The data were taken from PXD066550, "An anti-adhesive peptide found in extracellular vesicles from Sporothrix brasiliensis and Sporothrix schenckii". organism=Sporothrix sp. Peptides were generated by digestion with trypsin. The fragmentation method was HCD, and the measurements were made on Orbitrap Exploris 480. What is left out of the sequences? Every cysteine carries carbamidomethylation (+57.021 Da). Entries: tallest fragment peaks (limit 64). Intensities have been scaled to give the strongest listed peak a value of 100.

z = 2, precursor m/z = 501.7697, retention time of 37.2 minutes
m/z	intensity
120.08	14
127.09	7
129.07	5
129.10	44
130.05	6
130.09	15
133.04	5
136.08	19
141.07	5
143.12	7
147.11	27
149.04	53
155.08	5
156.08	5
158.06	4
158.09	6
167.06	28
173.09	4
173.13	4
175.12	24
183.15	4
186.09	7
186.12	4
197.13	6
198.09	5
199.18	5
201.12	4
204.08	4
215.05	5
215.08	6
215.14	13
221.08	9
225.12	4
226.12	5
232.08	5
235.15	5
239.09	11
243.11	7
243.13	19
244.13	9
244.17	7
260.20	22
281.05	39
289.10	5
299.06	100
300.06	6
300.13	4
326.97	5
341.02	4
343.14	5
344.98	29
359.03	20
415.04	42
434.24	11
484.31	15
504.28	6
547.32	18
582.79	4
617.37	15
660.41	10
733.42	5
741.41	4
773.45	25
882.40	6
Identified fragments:
y1 +R	175.12
y4 +STA	434.24
y5 +I	547.32
y6 +I	660.41
b2 +(+43.01)-GG	158.06
b3 +G	215.08
b4 +Q	343.14
y1-NH3	158.09
Proposed sequence: (+43.01)-GGGQIISTAR
Estimated confidence: outside chance